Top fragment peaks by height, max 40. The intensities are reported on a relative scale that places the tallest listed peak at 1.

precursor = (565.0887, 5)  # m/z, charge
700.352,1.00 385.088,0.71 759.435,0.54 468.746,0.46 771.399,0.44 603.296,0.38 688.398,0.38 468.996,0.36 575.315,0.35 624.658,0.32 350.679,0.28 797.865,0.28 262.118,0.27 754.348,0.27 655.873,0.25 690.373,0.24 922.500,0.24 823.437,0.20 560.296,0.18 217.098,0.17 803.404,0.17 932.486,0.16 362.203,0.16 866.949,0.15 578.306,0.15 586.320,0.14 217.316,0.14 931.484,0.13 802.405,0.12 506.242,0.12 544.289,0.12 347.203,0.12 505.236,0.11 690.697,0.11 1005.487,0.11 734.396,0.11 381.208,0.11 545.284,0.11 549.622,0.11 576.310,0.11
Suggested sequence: FNPDLSKEHAPIRSSLNSQPPTEEK
Chance of being right: 0.60
Next best: something unlisted (prob. 0.40)
Measured neutral mass: 2820.407 Da
Identified fragments: [(506.24, "y4"), (603.30, "y5"), (700.35, "y6"), (350.68, "y6++"), (262.12, "b2"), (802.41, "b7")]

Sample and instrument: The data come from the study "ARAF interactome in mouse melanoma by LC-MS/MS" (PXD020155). This sample is of Mus musculus origin. Sample conditions: strain: NRAS-mutated mouse melanoma cells; material: cultured melanoma cells; medium: HAM F-12 with 10% fetal bovine serum; extract: anti-ARAF immunoprecipitation, on-bead tryptic digest. Proteolytic enzyme: trypsin. MS/MS on Q Exactive HF-X, fragmentation by HCD.